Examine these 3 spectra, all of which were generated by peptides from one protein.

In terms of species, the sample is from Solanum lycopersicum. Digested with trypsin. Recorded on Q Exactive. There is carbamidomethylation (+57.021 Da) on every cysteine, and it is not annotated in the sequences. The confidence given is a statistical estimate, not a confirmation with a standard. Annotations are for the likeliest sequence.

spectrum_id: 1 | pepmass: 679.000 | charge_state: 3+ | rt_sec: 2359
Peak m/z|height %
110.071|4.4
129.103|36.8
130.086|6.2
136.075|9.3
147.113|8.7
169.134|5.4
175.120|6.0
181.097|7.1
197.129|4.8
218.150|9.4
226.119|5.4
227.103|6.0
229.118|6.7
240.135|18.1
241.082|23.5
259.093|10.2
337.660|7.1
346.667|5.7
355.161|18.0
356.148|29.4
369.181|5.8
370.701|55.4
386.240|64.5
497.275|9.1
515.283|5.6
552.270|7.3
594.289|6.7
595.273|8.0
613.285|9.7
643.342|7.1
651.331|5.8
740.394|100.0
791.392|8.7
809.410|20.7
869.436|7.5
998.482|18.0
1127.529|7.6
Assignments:
mz,ion
129.103,y1-H2O
130.086,y1-NH3
147.113,y1
169.134,PV-CO internal
197.129,PV internal
218.150,y2
226.119,PQ internal
227.103,PE internal
229.118,VE internal
240.135,b2-H2O
241.082,EE-H2O internal
259.093,EE internal
346.667,b6-H2O 2+
355.161,EPQ internal
356.148,PEE internal
370.701,y7 2+
386.240,y4
497.275,y5-H2O
515.283,y5
552.270,PEEPV internal
594.289,PQEPAA internal
595.273,b5-H2O
613.285,b5
643.342,y6
651.331,PEEPVV internal
740.394,y7
791.392,b7-H2O
809.410,b7
869.436,y8
998.482,y9
1127.529,y10
Peptide call: EKPEEPVVEEEPQEPAAK
Conf.: very strong

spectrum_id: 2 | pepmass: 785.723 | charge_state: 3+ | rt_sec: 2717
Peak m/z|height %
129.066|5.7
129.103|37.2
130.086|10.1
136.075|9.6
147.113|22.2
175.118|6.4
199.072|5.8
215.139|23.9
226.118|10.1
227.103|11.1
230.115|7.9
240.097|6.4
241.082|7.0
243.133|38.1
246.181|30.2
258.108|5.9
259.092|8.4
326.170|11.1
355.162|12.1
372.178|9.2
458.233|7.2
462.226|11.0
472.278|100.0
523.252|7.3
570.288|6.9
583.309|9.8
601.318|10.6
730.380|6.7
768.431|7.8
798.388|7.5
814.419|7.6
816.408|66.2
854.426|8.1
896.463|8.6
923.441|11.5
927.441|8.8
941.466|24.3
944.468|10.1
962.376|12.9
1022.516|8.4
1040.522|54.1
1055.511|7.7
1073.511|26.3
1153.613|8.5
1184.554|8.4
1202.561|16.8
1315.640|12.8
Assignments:
mz,ion
129.103,y1-H2O
130.086,y1-NH3
147.113,y1
215.139,a2
226.118,PQ internal
227.103,EP internal
230.115,QE-CO internal
240.097,QE-H2O internal
241.082,EE-H2O internal
243.133,b2
246.181,y2
258.108,QE internal
259.092,EE internal
326.170,PEV internal
355.162,PQE internal
372.178,b3
462.226,b8-H2O 2+
472.278,y4
583.309,y5-H2O
601.318,y5
816.408,y7
854.426,b7
923.441,b8-H2O
927.441,y8-NH3
941.466,b8
944.468,y8
1022.516,b9-H2O
1040.522,b9
1073.511,y9
1153.613,b10
1184.554,y10-H2O
1202.561,y10
1315.640,y11
Peptide call: IEEKPQESVIEEQSQEPEVK
Conf.: very strong

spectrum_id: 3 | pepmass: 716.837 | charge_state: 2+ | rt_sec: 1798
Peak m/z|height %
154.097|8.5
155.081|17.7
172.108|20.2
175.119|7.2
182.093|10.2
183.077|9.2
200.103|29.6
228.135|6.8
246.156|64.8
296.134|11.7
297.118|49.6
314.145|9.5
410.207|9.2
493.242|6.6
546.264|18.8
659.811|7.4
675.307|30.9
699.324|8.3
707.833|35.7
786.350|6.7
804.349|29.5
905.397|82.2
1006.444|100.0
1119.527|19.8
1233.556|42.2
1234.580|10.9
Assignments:
mz,ion
172.108,a2
175.119,y1
182.093,b2-H2O
183.077,b2-NH3
200.103,b2
228.135,NL internal
246.156,y2
296.134,b3-H2O
297.118,b3-NH3
314.145,b3
410.207,b4-NH3
546.264,y5
675.307,y6
707.833,p-H2O 2+
804.349,y7
905.397,y8
1006.444,y9
1119.527,y10
Peptide call: QANLTTEEANDAR
Conf.: very strong

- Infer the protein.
  Titin-like (A0A3Q7F9D4).